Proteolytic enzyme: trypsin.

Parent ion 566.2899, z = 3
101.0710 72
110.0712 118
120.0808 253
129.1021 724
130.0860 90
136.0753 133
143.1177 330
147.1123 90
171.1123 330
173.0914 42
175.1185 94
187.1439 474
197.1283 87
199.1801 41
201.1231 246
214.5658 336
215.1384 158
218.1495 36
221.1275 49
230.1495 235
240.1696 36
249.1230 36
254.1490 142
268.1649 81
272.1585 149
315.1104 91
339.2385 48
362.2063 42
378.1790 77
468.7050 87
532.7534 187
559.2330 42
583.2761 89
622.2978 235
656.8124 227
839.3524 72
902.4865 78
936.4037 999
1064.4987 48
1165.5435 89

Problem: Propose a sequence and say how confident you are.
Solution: VATIFTKPGC[Carbamidomethyl]PFC[Carbamidomethyl]AK
Est. probability: 99%
Not ruled out: -

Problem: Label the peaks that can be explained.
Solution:
936.40: y8
129.10: y1-H2O
187.14: int. TI-CO
143.12: a2
171.11: b2
120.08: F immonium
201.12: y2-NH3
622.30: y5
230.15: int. TK
656.81: y11++
532.75: y9++
215.14: int. TI
272.16: b3
254.15: b3-H2O
315.11: int. PGC[Carbamidomethyl]
130.09: y1-NH3
147.11: y1
1165.54: y10
583.28: y10++
468.71: y8++
197.13: int. TI-H2O
378.18: y3
839.35: y7
221.13: int. FT-CO
1064.50: y9
559.23: int. PGC[Carbamidomethyl]PF
173.09: int. AT
362.21: int. TIF
218.15: y2
249.12: int. FT

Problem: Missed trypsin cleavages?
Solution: Missed sites: 0.

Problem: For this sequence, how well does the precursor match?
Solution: theoretical_mz=566.2898; error=+0.1 ppm.